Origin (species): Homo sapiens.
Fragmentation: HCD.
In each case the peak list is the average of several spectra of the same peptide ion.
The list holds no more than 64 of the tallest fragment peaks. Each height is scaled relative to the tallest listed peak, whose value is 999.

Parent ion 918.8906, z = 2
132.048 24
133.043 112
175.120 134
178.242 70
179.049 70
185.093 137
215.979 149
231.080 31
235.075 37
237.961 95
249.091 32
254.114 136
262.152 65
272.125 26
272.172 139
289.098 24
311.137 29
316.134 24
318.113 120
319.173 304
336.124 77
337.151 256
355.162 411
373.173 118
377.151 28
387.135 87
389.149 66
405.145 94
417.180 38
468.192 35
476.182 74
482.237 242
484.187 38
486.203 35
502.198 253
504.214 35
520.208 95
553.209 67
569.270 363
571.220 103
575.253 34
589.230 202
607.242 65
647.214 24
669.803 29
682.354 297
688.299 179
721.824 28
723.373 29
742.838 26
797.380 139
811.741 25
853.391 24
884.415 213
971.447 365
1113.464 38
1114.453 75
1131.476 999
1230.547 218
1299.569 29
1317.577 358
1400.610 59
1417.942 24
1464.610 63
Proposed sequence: [Acetyl]-AASTM[Oxidation]SVC[Carbamidomethyl]SSDLSYGSR
P(correct): 0.99
Modified residues: acetylation on the N-terminus, oxidation on M5 and carbamidomethylation on C8
Chemical formula: C72H117N21O31S2
Explained intensity: 77%
Cleavages seen: 15 of 16
Order taken from the database: A1-A2
What each peak is: imm(C(cam)) at 133.043, y1 at 175.120, b2 at 185.093, internal TM[Oxidation]-H2O at 231.080, internal M[Oxidation]S at 235.075, internal TM[Oxidation] at 249.091, b3-H2O at 254.114, y2 at 262.152, b3 at 272.125, internal STM[Oxidation]-H2O at 318.113, y3 at 319.173, internal STM[Oxidation] at 336.124, b4-H2O at 355.162, b4 at 373.173, y4 at 482.237, b5-H2O at 502.198, b5 at 520.208, y5 at 569.270, b6-H2O at 589.230, b6 at 607.242, y6 at 682.354, b7-H2O at 688.299, y7 at 797.380, y8 at 884.415, y9 at 971.447, y10-H2O at 1113.464, y10-NH3 at 1114.453, y10 at 1131.476, y11 at 1230.547, y12-H2O at 1299.569, y12 at 1317.577, y13-CH4SO at 1400.610, y13 at 1464.610